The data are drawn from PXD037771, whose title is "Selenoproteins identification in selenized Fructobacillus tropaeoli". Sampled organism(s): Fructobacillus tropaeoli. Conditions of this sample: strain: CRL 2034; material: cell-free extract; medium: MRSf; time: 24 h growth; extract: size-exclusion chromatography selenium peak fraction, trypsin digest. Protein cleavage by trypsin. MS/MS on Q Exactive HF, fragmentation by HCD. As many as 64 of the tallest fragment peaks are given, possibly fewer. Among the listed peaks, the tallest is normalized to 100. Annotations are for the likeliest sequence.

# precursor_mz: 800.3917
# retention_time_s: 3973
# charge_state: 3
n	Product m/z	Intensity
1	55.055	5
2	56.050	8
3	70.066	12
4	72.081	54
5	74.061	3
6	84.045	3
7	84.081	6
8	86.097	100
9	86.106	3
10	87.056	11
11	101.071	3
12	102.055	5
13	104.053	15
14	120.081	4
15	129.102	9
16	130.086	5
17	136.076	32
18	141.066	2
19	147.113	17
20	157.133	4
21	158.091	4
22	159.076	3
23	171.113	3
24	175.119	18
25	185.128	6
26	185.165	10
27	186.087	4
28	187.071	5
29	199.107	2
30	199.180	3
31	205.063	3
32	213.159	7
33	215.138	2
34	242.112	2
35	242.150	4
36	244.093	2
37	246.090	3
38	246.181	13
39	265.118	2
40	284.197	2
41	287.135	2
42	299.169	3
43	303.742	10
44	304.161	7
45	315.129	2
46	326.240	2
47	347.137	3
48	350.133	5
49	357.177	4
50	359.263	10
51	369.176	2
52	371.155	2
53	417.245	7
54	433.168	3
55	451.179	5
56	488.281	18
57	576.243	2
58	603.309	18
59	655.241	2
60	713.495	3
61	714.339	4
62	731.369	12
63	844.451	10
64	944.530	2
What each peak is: 72.081 = Imm-V, 74.061 = Imm-T, 84.045 = Imm-E-H2O, 86.097 = Imm-L/I, 87.056 = Imm-N, 101.071 = Imm-Q, 102.055 = Imm-E, 104.053 = Imm-M, 136.076 = Imm-Y, 157.133 = AL-CO internal, 158.091 = y1-NH3, 159.076 = a2, 171.113 = LG internal, 175.119 = y1, 185.128 = AL internal, 185.165 = LV-CO internal, 186.087 = NA internal, 187.071 = b2, 205.063 = GM(+15.99) internal, 213.159 = LV internal, 242.150 = LQ internal, 244.093 = QD internal, 246.090 = MN internal, 265.118 = YT internal, 284.197 = ALV internal, 287.135 = y2-NH3, 299.169 = NAL internal, 304.161 = y2, 315.129 = QDA internal, 347.137 = TMN internal, 350.133 = b3, 357.177 = LQD internal, 417.245 = y3, 433.168 = b4-H2O, 451.179 = b4, 488.281 = y4, 603.309 = y5, 655.241 = b6, 714.339 = y6-NH3, 731.369 = y6, 844.451 = y7
Best match: ADYTGM(+15.99)LGTTMNALVLQDALER [good, 85%]; else ADYTGMLGTTM(+15.99)NALVLQDALER [speculative, 10%]
The fragments leave the site open.
Mods: oxidation on M6; Molecular formula: C101H167N27O36S2; Calculated mass: 2398.1508 Da; Intensity explained: 76%; Observed mass: 2398.153 Da; Order taken from the database: A1-D2, G5-M6, L7-V15